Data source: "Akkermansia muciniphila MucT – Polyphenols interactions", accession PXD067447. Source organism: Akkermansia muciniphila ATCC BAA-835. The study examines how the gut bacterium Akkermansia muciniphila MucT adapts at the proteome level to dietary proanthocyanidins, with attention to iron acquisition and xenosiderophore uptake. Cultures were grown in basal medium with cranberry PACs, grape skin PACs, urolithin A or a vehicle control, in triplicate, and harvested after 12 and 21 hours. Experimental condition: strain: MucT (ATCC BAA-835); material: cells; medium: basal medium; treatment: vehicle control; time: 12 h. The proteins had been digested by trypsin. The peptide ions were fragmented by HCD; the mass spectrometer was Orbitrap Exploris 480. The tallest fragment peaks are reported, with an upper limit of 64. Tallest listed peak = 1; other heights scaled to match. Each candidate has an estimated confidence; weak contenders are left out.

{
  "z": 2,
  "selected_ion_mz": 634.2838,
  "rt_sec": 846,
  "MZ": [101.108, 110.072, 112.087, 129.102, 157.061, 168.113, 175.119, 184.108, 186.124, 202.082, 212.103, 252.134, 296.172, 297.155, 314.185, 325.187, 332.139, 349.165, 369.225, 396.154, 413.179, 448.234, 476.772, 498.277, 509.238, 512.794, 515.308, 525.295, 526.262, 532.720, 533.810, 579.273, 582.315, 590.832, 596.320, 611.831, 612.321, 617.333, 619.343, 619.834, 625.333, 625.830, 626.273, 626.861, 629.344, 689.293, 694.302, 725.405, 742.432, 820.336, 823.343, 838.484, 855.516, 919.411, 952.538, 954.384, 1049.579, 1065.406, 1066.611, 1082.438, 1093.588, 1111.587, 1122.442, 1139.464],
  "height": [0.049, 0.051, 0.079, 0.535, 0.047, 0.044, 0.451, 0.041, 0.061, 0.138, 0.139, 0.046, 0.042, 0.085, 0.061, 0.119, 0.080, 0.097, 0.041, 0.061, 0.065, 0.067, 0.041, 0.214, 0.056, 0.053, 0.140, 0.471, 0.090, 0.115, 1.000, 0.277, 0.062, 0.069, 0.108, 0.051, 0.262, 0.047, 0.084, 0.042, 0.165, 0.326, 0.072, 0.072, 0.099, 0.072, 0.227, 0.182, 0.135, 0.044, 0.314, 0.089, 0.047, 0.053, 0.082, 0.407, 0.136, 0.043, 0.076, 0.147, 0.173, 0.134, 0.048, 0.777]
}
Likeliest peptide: KGQMEDMVC[Propionamide]R
ID confidence: fairly confident, 90%
PTMs: propionamide on C9
Elemental formula: C49H86N16O17S3
Calculated mass: 1266.5519 Da
Backbone bonds with an ion: 9 of 9
From protein: Large ribosomal subunit assembly factor BipA (bipA, B2UQ24)
Species: Akkermansia muciniphila
Order taken from the database: none
Explained peaks: 101.108 a1, 112.087 imm R-NH3, 168.113 b2-H2O, 175.119 y1, 186.124 b2, 296.172 b3-H2O, 297.155 b3-NH3, 314.185 b3, 332.139 y2-NH3, 349.165 y2, 448.234 y3, 532.720 y8-H2O++, 579.273 y4, 689.293 b6, 694.302 y5, 820.336 b7, 823.343 y6, 954.384 y7, 1082.438 y8, 1122.442 y9-NH3, 1139.464 y9